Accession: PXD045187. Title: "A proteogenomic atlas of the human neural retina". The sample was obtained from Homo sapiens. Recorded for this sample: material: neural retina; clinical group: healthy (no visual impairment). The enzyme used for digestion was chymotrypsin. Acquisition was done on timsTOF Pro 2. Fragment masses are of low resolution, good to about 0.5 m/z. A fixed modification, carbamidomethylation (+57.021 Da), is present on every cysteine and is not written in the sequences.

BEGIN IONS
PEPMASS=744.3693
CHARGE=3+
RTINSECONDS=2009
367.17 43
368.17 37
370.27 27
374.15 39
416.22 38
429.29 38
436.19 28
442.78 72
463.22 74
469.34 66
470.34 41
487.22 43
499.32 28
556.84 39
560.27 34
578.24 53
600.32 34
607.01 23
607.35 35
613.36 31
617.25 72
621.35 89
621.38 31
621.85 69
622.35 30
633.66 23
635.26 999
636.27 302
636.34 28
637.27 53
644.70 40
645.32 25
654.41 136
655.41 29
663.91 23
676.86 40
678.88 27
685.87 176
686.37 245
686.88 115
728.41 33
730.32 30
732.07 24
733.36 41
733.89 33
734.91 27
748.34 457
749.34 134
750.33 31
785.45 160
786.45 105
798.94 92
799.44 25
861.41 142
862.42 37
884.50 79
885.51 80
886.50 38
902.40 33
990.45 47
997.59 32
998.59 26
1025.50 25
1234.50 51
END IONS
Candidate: KQVLGQMVIDEELLGDGHSY [0.99]
Mods: none
Theoretical neutral mass: 2230.0940 Da
Precursor mass error: -3.5 ppm
Intensity explained: 69%
Bond coverage: 13 of 19
From protein: Proteasome subunit beta type-4 (PSMB4, P28070)
Position in protein: 109-128
Order not shown by the fragments: K1-L4, G5-Q6, G17-S19
What each peak is: {"442.78": "b8^2+", "463.22": "y4", "469.34": "b4", "499.32": "b9^2+", "556.84": "b10^2+", "578.24": "y5", "617.25": "y6-H2O", "621.35": "b11^2+", "635.26": "y6", "636.27": "y6 isotope", "654.41": "b6", "655.41": "b6 isotope", "685.87": "b12^2+", "730.32": "y7-H2O", "748.34": "y7", "749.34": "y7 isotope", "785.45": "b7", "786.45": "b7 isotope", "798.94": "b14^2+", "861.41": "y8", "862.42": "y8 isotope", "884.50": "b8", "990.45": "y9", "997.59": "b9", "998.59": "b9 isotope", "1025.50": "b19^2+", "1234.50": "y11"}